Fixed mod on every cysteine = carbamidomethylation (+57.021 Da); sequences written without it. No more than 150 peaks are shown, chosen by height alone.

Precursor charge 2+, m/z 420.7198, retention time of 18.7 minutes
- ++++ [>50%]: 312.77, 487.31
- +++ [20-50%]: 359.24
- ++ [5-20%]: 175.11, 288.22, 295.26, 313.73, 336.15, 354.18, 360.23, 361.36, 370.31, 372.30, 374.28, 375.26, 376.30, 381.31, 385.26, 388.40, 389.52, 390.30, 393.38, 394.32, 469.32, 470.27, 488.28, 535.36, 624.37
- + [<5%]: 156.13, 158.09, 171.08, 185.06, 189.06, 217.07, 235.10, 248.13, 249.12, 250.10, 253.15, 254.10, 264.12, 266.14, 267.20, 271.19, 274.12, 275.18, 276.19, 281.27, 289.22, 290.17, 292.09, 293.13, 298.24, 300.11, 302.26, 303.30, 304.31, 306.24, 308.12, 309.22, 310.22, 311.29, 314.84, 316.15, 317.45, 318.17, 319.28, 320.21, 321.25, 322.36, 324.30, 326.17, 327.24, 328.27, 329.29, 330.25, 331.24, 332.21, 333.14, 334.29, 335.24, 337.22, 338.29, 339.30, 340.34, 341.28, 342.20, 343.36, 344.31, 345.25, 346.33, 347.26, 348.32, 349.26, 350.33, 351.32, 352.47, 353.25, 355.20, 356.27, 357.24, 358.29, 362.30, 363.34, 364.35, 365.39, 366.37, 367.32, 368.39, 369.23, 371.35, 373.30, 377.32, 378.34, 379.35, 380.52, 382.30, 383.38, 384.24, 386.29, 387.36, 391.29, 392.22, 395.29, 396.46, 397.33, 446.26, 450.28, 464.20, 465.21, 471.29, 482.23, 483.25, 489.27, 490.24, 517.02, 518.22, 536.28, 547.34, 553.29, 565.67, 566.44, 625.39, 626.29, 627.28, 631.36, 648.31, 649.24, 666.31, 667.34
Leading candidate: TDHQALR [99%]
Modifications: none | Chemical formula: C34H57N13O12 | Error: +0.1 ppm | Intensity explained: 48% | Bond coverage: 6 of 6 | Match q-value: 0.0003 | Precursor neutral mass: 839.425 Da
Assignments:
- 175.11: y1
- 189.06: a2
- 217.07: b2
- 288.22: y2
- 312.77: y5(2+)
- 336.15: b3-18
- 354.18: b3
- 355.20: b3 13C
- 359.24: y3
- 360.23: y3 13C
- 361.36: y6-18(2+)
- 370.31: y6(2+)
- 464.20: b4-18
- 470.27: y4-17
- 471.29: y4-17 13C
- 482.23: b4
- 483.25: b4 13C
- 487.31: y4
- 488.28: y4 13C
- 553.29: b5
- 624.37: y5
- 625.39: y5 13C
- 648.31: b6-18
- 649.24: b6-18 13C
- 666.31: b6
- 667.34: b6 13C

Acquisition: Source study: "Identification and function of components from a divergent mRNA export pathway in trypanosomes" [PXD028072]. The sample material stems from Trypanosoma cruzi Dm28c. The sample: strain: Dm28c; genotype: wild type. Proteolytic enzyme: trypsin. What were the spectra measured on? LTQ Orbitrap XL ETD. Fragment masses are of low resolution, good to about 0.5 m/z.